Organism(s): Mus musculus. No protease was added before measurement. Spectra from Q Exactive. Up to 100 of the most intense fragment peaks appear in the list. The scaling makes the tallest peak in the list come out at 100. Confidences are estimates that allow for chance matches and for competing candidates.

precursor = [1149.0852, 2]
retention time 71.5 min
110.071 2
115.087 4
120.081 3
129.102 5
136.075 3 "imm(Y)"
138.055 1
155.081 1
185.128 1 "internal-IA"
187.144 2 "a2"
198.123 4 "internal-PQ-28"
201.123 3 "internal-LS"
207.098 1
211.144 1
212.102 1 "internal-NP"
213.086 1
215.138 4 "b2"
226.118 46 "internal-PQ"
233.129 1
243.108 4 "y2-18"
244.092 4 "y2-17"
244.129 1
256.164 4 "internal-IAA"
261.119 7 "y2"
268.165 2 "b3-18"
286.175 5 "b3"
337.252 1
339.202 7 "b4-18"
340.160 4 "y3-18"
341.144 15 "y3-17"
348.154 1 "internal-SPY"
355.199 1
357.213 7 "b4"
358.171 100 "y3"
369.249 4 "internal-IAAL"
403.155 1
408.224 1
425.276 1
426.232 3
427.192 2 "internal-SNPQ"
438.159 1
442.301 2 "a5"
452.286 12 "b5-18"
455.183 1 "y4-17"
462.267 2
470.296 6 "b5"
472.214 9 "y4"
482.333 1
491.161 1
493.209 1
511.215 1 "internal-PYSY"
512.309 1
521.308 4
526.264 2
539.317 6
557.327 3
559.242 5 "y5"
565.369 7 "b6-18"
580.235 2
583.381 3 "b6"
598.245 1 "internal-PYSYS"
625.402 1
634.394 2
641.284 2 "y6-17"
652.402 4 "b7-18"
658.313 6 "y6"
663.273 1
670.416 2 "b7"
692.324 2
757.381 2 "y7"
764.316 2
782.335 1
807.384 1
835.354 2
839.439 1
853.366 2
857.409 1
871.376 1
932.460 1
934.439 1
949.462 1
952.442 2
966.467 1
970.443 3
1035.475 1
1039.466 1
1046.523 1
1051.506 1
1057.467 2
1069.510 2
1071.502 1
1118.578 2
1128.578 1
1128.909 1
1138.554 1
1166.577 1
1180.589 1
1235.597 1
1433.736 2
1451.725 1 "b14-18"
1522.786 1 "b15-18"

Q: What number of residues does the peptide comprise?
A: Peptide length = 22 residues.

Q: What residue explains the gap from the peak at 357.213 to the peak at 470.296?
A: Here the gap is 113.083, a match for leucine or isoleucine (L/I) with its residue mass of 113.084.

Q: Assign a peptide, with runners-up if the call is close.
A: TIAALLSPYSYSTTAVVSNPQN
Reliability: 99%
Alternative assignments: none close

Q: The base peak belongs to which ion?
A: Identity of m/z 358.171: y3 - the last 3 residues (PQN), charge 1+.

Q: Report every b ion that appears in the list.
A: b2, b3, b4, b5, b6 and b7.

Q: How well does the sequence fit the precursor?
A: Theory gives m/z 1149.0866; the error is then -1.2 ppm.